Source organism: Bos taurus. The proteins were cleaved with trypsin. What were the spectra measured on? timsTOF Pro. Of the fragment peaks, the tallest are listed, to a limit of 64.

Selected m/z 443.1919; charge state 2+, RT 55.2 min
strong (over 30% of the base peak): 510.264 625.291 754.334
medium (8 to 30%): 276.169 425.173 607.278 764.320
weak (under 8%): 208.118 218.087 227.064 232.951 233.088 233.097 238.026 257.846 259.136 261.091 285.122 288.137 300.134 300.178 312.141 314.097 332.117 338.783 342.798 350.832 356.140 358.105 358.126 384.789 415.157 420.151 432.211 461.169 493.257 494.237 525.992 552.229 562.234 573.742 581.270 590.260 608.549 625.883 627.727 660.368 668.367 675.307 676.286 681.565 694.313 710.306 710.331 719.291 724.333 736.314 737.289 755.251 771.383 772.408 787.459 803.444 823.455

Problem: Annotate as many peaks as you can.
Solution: y5 (625.291); y6 (754.334); y4 (510.264); y2 (276.169); y5-H2O (607.278); y6-H2O (736.314); a2 (233.097); b3-H2O (358.105); b2 (261.091); y2-NH3 (259.136)

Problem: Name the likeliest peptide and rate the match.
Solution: MEDFSTR (prob. 0.95)